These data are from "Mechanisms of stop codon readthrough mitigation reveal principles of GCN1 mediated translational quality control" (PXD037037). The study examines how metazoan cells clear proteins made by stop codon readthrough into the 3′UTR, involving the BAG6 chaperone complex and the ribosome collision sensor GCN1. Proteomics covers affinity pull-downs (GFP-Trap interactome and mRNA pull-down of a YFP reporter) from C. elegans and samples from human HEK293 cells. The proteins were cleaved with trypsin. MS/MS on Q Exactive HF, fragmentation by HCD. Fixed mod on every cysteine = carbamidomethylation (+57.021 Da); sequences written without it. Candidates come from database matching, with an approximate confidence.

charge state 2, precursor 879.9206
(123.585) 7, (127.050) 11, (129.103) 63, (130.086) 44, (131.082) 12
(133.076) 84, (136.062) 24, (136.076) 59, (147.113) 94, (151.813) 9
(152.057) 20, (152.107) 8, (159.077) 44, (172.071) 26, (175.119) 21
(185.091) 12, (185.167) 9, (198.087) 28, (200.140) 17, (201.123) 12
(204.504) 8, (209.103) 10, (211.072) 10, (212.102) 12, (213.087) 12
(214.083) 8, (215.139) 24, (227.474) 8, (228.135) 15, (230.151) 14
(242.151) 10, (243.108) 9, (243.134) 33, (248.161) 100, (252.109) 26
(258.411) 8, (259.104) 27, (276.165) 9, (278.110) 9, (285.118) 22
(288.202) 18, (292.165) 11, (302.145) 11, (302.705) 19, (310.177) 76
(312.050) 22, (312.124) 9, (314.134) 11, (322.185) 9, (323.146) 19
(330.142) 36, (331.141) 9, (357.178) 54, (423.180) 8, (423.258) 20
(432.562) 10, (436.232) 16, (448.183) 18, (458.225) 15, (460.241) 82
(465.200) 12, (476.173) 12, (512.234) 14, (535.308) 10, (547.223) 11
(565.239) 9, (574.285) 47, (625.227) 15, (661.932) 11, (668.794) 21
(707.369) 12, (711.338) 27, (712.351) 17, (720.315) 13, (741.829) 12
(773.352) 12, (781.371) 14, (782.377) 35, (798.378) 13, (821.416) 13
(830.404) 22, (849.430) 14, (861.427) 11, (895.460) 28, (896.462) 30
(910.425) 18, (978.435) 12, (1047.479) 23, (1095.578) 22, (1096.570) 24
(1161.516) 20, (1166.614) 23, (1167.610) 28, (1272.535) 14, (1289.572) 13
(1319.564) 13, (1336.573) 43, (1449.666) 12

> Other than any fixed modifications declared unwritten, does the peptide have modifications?
Negative.

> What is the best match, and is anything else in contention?
IENLQNHENEDIYK, firm, 99%

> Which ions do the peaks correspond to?
y(1)-H2O = 129.103, y(1)-NH3 = 130.086, imm. Y = 136.076, y(1) = 147.113, a(2) = 215.139, b(2) = 243.134, y(2)-H2O = 292.165, y(2) = 310.177, b(3) = 357.178, y(3) = 423.258, b(11)(2+) = 668.794, b(6) = 712.351, y(6) = 781.371, b(7) = 849.430, y(7) = 910.425, y(8) = 1047.479, y(9) = 1161.516, y(10)-NH3 = 1272.535, y(10) = 1289.572, b(11)-NH3 = 1319.564, b(11) = 1336.573, b(12) = 1449.666

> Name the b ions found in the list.
b2, b3, b6, b7, b11 and b12.

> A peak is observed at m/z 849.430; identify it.
The peak at m/z 849.430 is assigned to b(7), which represents the first 7 residues (IENLQNH), charge 1+.

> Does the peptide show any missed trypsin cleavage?
Count: 0.

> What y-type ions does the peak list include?
y1, y2, y3, y6, y7, y8, y9 and y10.